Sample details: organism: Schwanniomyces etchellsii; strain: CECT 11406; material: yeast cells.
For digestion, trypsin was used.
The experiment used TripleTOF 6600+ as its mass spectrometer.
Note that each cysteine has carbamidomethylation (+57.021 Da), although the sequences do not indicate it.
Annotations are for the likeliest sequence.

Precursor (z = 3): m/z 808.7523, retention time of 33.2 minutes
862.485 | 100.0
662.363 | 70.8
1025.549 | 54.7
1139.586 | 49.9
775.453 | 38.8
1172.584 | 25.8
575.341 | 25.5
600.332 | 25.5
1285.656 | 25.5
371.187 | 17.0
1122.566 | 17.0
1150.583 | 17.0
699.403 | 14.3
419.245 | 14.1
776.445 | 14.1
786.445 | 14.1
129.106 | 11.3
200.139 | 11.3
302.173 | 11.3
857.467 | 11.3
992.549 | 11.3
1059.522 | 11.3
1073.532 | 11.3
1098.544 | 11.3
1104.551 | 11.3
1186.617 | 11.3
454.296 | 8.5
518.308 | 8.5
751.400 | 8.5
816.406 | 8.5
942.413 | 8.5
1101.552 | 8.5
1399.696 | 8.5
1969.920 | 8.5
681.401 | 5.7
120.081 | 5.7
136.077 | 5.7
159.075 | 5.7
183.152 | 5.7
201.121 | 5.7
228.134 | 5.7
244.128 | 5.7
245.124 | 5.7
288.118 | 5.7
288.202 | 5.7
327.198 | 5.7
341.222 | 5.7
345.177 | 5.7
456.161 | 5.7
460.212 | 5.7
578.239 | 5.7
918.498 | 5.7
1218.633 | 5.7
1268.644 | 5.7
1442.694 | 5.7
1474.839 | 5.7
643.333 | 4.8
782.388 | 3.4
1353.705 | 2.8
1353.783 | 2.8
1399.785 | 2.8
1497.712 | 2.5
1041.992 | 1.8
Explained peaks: y2 at 288.20 | y3 at 419.25 | y4 at 518.31 | y5 at 575.34 | y6 at 662.36 | y7 at 775.45 | y8 at 862.49 | y9 at 1025.55 | y10 at 1139.59 | b3 at 345.18 | b6 at 600.33 | b7 at 699.40 | b8 at 786.45 | b9 at 857.47 | b11 at 1101.55 | b12 at 1172.58 | b13 at 1285.66 | b13++ at 643.33 | b14 at 1399.70 | y10-NH3 at 1122.57 | b7-H2O at 681.40 | b13-NH3 at 1268.64 | b16-H2O++ at 816.41 | SA internal at 159.08 | LN-CO internal at 200.14 | LN internal at 228.13 | KD internal at 244.13 | SAE internal at 288.12 | immonium Y at 136.08
Candidate: TKDVGVVSAEDALNYSLSGVMLR
Chance of being right: 0.99
Monoisotopic mass: 2423.2366 Da; Error: -0.6 ppm; Bonds covered: 16 of 22; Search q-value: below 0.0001; Observed mass: 2423.235 Da